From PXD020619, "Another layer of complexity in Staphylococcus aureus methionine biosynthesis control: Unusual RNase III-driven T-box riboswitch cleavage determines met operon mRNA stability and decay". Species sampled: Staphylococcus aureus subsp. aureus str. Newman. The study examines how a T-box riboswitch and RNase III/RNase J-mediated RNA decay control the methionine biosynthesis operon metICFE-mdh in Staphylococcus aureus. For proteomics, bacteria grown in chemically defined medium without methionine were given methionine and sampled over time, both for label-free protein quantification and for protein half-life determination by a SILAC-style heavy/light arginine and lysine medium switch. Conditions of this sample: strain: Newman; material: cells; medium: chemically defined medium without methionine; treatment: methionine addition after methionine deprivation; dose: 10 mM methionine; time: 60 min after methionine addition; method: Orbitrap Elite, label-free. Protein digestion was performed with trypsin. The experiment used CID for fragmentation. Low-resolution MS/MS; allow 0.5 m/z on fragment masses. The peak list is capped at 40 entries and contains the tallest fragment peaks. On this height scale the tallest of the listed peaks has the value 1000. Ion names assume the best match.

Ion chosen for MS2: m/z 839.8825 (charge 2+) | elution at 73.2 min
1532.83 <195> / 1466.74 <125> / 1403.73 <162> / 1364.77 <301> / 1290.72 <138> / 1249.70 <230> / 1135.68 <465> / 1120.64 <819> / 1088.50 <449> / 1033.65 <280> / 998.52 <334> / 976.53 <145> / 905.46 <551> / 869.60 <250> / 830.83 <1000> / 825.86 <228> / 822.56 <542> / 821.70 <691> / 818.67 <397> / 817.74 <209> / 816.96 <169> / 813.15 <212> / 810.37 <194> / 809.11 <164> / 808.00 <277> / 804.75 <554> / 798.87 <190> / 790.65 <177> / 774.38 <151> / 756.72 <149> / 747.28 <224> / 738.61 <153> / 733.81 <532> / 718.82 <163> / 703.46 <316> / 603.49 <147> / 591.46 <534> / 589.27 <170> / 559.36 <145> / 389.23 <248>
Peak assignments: 389.23: y3, 703.46: y6, 905.46: y7, 1033.65: y8, 1120.64: y9, 1249.70: y10, 1364.77: y11, 747.28: y12 2+, 804.75: y13 2+, 559.36: b5, 774.38: b7, 976.53: b8, 1290.72: b11, 1403.73: b12, 1532.83: b13, 738.61: y12-H2O 2+, 830.83: p-H2O 2+
Likeliest peptide: ANEDESQW[Oxidation]NSLLEK, fairly high
Modified residues: oxidation on W8
Chemical formula: C70H107N19O29
Calculated mass: 1677.7482 Da
Backbone bonds with an ion: 11 of 13
Source protein: Transketolase (tkt, P66962)
Protein's organism: Staphylococcus aureus
Measured neutral mass: 1677.750 Da
Order not fixed by the main ion series: N9-L11